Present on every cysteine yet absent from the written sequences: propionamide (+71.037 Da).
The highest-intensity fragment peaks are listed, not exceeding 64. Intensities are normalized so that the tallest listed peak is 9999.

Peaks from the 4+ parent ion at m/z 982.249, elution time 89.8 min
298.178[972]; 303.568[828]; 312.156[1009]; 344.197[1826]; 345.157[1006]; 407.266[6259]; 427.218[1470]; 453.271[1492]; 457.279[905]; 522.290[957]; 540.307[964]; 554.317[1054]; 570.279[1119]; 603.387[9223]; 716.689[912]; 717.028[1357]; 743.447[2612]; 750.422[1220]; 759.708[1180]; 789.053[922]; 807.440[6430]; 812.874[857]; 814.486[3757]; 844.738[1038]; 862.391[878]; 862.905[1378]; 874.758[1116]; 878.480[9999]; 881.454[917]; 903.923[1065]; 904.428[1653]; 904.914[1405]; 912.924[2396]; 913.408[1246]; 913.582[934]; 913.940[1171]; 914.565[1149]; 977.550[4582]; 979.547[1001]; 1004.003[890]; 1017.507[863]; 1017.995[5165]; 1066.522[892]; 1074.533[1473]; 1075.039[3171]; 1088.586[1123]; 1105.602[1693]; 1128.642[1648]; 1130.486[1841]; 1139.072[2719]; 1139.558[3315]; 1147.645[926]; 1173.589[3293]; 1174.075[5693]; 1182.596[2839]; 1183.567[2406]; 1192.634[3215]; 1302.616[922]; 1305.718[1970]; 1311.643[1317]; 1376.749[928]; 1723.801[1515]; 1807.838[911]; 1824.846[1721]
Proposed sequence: SPLEE[+14.0157]CAEGEPFHIVTPLLESWALSQVAGM[+15.9949]PVFLK
ID confidence: moderate, 70%
Next best: SPLEECAEGE[+14.0157]PFHIVTPLLESWALSQVAGM[+15.9949]PVFLK (very weak, 5%); SPLEECAE[+14.0157]GEPFHIVTPLLESWALSQVAGM[+15.9949]PVFLK (very weak, 5%)
The peaks do not settle the modification site.
Source protein: L-serine deaminase (SDSL, A5PKH5)
Protein positions: 3-37
Explained peaks (top candidate):
  298.178 b3
  344.197 int PVF
  345.157 int SWA
  407.266 y3
  427.218 b4
  453.271 int PLLE
  457.279 int PVFL
  540.307 int PLLES
  570.279 b5
  603.387 y5
  743.447 y7-CH4SO
  750.422 y6
  807.440 y7
  812.874 b14^2
  814.486 y8-CH4SO
  862.391 b15^2
  878.480 y8
  881.454 y16-NH3^2
  903.923 b16-H2O^2
  904.428 b16-H2O^2 13C
  912.924 b16^2
  977.550 y9
  1017.995 b18^2
  1074.533 b19^2
  1075.039 b19^2 13C
  1088.586 y10-NH3
  1105.602 y10
  1128.642 y11-CH4SO
  1130.486 b10
  1139.072 b20^2
  1173.589 b21-H2O^2
  1182.596 b21^2
  1192.634 y11
  1305.718 y12
  1376.749 y13
  1723.801 b15
  1824.846 b16

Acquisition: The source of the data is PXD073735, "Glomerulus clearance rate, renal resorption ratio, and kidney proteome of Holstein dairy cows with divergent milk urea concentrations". Species of origin: Bos taurus. Sample details: strain: German Holstein; material: kidney cortex and medulla; medium: total mixed ration, 15% crude protein. Proteolysis was carried out with trypsin. Data were collected on Q Exactive HF.